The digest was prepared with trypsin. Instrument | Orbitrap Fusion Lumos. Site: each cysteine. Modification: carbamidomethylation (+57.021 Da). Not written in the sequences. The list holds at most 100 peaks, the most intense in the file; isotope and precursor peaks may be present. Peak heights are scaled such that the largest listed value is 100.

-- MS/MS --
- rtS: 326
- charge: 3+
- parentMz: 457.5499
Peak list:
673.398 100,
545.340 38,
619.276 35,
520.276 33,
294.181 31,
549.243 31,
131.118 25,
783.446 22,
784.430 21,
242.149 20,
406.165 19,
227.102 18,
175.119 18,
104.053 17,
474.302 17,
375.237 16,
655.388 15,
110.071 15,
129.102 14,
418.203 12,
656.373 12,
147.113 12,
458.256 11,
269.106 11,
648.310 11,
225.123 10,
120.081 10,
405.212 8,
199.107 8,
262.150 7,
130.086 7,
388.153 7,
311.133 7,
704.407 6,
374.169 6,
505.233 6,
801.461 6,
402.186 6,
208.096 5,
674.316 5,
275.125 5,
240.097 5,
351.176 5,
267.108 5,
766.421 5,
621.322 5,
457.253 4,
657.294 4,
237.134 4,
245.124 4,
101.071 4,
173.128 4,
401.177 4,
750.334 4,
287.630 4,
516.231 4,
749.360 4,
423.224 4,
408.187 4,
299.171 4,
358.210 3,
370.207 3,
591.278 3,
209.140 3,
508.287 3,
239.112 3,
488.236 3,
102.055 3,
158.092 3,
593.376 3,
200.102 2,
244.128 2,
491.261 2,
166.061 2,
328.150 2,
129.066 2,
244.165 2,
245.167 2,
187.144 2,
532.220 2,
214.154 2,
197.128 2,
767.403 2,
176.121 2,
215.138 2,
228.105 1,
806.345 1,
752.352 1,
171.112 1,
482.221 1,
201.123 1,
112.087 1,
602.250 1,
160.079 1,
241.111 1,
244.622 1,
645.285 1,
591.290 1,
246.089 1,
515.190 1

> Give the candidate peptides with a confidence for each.
MHHVNMTPEFK
Confidence: 0.99

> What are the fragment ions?
mz,ion
102.055,E immonium
104.053,M immonium
110.071,H immonium
120.081,F immonium
129.102,y1-18
130.086,y1-17
147.113,y1
241.111,a2
269.106,b2
294.181,y2
328.150,int(TPE)
351.176,int(HVN)
374.169,int(PEF)
388.153,b3-18
405.212,y3-18
406.165,b3
423.224,y3
482.221,int(HVNM)
488.236,int(HHVN)
505.233,b4
520.276,y4
591.278,a5
602.250,b5-17
619.276,b5
621.322,y5